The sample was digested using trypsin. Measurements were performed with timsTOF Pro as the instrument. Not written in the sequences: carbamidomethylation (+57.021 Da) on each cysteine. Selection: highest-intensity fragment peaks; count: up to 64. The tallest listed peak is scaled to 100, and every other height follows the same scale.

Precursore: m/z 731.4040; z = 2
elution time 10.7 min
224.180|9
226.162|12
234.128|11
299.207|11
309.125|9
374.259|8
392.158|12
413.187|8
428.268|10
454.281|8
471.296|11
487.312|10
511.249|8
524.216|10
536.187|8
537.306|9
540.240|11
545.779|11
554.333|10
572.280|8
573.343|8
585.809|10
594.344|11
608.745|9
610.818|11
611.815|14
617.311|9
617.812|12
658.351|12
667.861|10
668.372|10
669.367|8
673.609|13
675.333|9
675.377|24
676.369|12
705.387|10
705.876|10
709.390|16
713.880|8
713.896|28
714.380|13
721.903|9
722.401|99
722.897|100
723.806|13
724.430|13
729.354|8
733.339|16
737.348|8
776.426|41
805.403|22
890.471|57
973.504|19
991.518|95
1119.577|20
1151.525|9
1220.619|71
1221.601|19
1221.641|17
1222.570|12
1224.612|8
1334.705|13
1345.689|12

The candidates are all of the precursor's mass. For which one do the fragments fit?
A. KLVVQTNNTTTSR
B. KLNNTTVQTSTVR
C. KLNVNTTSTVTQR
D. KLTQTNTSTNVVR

Choice D, KLTQTNTSTNVVR. b and y ions that find a matching peak: 2 for A, 2 for B, 2 for C and 8 for D.

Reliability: 0.99
Interpreted peaks: 471.296 is b4, 554.333 is b5-H2O, 585.809 is b11-H2O(2+), 610.818 is y11(2+), 658.351 is y6-NH3, 668.372 is b6-H2O, 669.367 is b6-NH3, 675.377 is y6, 722.401 is p-H2O(2+), 722.897 is p-NH3(2+), 776.426 is y7, 890.471 is y8, 973.504 is y9-H2O, 991.518 is y9, 1119.577 is y10, 1220.619 is y11